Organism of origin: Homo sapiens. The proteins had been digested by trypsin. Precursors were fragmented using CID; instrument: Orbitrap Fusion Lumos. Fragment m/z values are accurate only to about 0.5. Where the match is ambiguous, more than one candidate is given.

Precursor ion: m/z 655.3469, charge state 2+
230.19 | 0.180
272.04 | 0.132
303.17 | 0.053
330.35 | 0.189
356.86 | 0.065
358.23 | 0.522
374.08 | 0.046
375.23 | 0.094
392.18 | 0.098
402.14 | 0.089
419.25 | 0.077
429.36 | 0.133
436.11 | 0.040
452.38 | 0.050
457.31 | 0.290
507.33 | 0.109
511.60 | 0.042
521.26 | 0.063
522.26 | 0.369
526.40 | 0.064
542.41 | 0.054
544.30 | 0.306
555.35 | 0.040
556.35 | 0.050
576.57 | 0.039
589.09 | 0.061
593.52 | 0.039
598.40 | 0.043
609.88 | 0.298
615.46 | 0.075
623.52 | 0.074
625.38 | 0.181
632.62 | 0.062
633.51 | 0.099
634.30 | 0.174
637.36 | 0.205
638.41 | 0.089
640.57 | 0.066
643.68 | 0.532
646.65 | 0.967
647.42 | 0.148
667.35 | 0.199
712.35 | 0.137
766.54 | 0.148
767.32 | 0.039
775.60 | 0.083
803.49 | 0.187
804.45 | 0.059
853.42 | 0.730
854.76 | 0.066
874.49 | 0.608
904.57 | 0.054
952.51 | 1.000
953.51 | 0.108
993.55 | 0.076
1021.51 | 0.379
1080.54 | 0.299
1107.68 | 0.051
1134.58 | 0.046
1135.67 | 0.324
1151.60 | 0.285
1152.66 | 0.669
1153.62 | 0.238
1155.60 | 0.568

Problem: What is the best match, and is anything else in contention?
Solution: {"[+229.1629]-QVSVC[+57.0215]AFNR": 0.99}

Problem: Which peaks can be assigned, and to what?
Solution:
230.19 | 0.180 ?
272.04 | 0.132 ?
303.17 | 0.053 ?
330.35 | 0.189 a1
356.86 | 0.065 ?
358.23 | 0.522 b1
374.08 | 0.046 ?
375.23 | 0.094 ?
392.18 | 0.098 ?
402.14 | 0.089 ?
419.25 | 0.077 y3-17
429.36 | 0.133 a2
436.11 | 0.040 y3
452.38 | 0.050 ?
457.31 | 0.290 b2
507.33 | 0.109 y4
511.60 | 0.042 ?
521.26 | 0.063 ?
522.26 | 0.369 ?
526.40 | 0.064 b3-18
542.41 | 0.054 ?
544.30 | 0.306 b3
555.35 | 0.040 ?
556.35 | 0.050 ?
576.57 | 0.039 ?
589.09 | 0.061 ?
593.52 | 0.039 ?
598.40 | 0.043 ?
609.88 | 0.298 ?
615.46 | 0.075 a4
623.52 | 0.074 ?
625.38 | 0.181 b4-18
632.62 | 0.062 ?
633.51 | 0.099 ?
634.30 | 0.174 ?
637.36 | 0.205 ?
638.41 | 0.089 ?
640.57 | 0.066 ?
643.68 | 0.532 ?
646.65 | 0.967 parent-18^2
647.42 | 0.148 ?
667.35 | 0.199 y5
712.35 | 0.137 ?
766.54 | 0.148 y6
767.32 | 0.039 ?
775.60 | 0.083 ?
803.49 | 0.187 b5
804.45 | 0.059 b5 iso1
853.42 | 0.730 y7
854.76 | 0.066 ?
874.49 | 0.608 b6
904.57 | 0.054 ?
952.51 | 1.000 y8
953.51 | 0.108 y8 iso1
993.55 | 0.076 a7
1021.51 | 0.379 b7
1080.54 | 0.299 ?
1107.68 | 0.051 a8
1134.58 | 0.046 ?
1135.67 | 0.324 b8
1151.60 | 0.285 ?
1152.66 | 0.669 ?
1153.62 | 0.238 ?
1155.60 | 0.568 ?

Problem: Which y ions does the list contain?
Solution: y3, y4, y5, y6, y7 and y8.

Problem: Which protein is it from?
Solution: Heat shock 70 kDa protein 4 (HSPA4, P34932), residues 209 to 217.